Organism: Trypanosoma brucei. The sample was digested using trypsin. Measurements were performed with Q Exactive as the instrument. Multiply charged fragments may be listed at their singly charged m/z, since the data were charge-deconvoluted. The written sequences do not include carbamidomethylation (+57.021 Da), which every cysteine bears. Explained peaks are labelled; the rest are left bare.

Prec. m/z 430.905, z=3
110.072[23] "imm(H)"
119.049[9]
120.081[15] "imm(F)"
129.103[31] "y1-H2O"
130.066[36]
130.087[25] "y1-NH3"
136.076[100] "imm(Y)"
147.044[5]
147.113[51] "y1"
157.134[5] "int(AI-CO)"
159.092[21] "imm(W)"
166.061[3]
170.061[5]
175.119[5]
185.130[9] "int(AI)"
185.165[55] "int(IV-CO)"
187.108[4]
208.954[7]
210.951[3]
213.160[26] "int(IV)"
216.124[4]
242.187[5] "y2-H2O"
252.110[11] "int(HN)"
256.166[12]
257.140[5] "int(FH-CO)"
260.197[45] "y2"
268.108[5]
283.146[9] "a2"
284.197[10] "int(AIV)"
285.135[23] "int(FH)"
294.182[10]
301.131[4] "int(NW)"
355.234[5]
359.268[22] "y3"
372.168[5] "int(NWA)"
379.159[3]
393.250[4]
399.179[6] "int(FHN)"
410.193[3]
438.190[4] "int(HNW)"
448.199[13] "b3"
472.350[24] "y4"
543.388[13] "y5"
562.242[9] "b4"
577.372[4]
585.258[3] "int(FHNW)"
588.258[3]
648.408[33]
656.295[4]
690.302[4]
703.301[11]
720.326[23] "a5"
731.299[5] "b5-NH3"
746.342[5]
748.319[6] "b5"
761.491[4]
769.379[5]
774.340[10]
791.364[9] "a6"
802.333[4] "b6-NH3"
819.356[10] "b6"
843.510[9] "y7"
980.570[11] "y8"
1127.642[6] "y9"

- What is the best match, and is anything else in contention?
  YFHNWAIVIK (99%)